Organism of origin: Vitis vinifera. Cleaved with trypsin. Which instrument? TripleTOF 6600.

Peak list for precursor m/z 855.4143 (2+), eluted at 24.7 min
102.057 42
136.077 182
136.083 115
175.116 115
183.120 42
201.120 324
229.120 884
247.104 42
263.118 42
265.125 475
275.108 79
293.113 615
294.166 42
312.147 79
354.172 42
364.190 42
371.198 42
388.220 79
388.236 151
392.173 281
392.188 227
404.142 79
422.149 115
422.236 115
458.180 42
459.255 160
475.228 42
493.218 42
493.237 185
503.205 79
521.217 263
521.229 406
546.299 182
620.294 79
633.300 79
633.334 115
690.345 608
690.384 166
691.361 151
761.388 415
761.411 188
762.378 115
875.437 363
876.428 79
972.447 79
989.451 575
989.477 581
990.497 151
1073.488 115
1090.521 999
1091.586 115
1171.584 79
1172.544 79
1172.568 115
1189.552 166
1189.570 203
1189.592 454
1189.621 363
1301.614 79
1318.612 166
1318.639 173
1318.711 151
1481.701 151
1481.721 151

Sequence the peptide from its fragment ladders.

The precursor, m/z 855.4143 with charge state 2+, has neutral mass 1708.814 Da.

In the y series, reading runs from the C-terminus and begins at water plus a proton (19.018):
y1 175.116: +156.098 = R
y(n) 388.236: +213.120 = possibly G + R, or N + V
y(n) 459.255: +71.019 = A
y(n) 546.299: +87.044 = S
y(n) 633.334: +87.035 = S
y(n) 690.345: +57.011 = G
y(n) 761.388: +71.043 = A
y(n) 875.437: +114.049 = N
y(n) 989.477: +114.040 = N
y(n) 1090.521: +101.044 = T
y(n) 1189.592: +99.071 = V
y(n) 1318.639: +129.047 = E
y(n) 1481.701: +163.062 = Y
Last y ion to MH+: 228.12 = possibly D + L/I, or E + V

b series, N-terminal end first, starting from the mass of a proton (1.007):
b2 229.120: +228.113 = possibly D + L/I, or E + V, or M + P
b3 392.188: +163.068 = Y
b4 521.229: +129.041 = E
b5 620.294: +99.065 = V

The steps fix <228.113>YEVTNNAGSSA<213.120>R, where a mass stands for residues that they leave open.

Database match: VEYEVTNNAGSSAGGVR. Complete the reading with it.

228.113: VE, 228.111 by calculation
213.120: GGV, 213.111 by calculation
Calculated mass 1708.802 Da; observed 1708.814 Da.

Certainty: near certain
Matched peaks:
102.057 → imm. E
136.077 → imm. Y
175.116 → y1
201.120 → a2
229.120 → b2
275.108 → int EY-H2O
293.113 → int EY
364.190 → a3
371.198 → y4-NH3
388.236 → y4
392.188 → b3
459.255 → y5
493.237 → a4
503.205 → b4-H2O
521.229 → b4
546.299 → y6
620.294 → b5
633.334 → y7
690.345 → y8
761.388 → y9
762.378 → y9 M+1
875.437 → y10
876.428 → y10 M+1
972.447 → y11-NH3
989.477 → y11
990.497 → y11 M+1
1073.488 → y12-NH3
1090.521 → y12
1171.584 → y13-H2O
1172.568 → y13-NH3
1189.592 → y13
1301.614 → y14-NH3
1318.639 → y14
1481.701 → y15